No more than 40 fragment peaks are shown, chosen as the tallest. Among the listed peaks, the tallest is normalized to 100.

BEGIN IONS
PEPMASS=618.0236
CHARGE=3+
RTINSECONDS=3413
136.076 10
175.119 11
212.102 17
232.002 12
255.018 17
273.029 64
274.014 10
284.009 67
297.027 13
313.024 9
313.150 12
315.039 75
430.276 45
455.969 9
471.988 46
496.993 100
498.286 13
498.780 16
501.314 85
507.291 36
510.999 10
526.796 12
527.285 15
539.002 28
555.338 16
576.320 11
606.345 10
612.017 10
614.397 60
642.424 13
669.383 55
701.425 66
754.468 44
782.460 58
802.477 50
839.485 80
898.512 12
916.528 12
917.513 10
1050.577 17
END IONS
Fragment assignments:
  175.119 y1 +R
  430.276 y4 +ALA
  501.314 y5 +A
  614.397 y6 +L
  701.425 y7 +S
  802.477 y8 +T
  916.528 y9 +N
  507.291 y10++ +P
  555.338 b4
  669.383 b6 +GG
  782.460 b7 +L
  839.485 b8 +G
  1050.577 b10 +PN
  576.320 b11++ +T
  898.512 y9-H2O
  498.286 y10-H2O++
  498.780 y10-NH3++
  526.796 y11-H2O++
  527.285 y11-NH3++
  754.468 a7
  612.017 precursor-H2O+++
  212.102 int PN
  313.150 int PNT
Putative peptide: RLWVGGLGPNTSLAALAR
Assignment confidence: firm, 99%
PTMs: none
Molecular formula: C83H138N26O22
Intensity explained: 60%
Protein match: Putative RNA-binding protein 15B (RBM15B, Q8NDT2)
Species: Homo sapiens
Neutral mass: 1851.049 Da
Order not fixed by the main ion series: R1-V4, A15-A17

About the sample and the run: Taxonomy: Homo sapiens. Frag. method: HCD.